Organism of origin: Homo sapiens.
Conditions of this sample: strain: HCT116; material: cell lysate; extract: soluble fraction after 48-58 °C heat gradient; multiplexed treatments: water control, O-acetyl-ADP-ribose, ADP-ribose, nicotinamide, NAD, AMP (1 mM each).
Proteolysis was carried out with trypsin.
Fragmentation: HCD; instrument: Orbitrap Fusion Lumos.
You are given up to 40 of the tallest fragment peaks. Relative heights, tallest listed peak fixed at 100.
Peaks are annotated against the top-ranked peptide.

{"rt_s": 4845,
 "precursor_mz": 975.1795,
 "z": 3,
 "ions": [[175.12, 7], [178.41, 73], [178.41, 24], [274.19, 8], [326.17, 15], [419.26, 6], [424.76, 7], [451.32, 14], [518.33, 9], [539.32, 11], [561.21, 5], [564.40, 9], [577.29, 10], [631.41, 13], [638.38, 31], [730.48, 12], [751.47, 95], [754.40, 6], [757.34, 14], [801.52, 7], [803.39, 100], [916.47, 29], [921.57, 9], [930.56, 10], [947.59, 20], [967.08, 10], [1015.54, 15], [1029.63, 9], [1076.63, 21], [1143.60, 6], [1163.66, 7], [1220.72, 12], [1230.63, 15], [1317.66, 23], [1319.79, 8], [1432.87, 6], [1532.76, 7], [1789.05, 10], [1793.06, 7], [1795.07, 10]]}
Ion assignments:
175.12 → y1
274.19 → y2
577.29 → y5
803.39 → y7
916.47 → y8
1015.54 → y9
1143.60 → y10
1230.63 → y11
1317.66 → y12
539.32 → b2
638.38 → b3
751.47 → b4
947.59 → b6
1076.63 → b7
1163.66 → b8
326.17 → PVE internal
First choice: [TMTpro]-SFVLPVESTQDVSSQVIPESSEVR, secure
Modifications: a TMTpro tag on the N-terminus
Molecular formula: C121[13C]7H208N30[15N]2O45
Monoisotopic mass: 2922.5147 Da
Precursor mass error: +0.7 ppm
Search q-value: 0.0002
Species: Homo sapiens
Precursor neutral mass: 2922.517 Da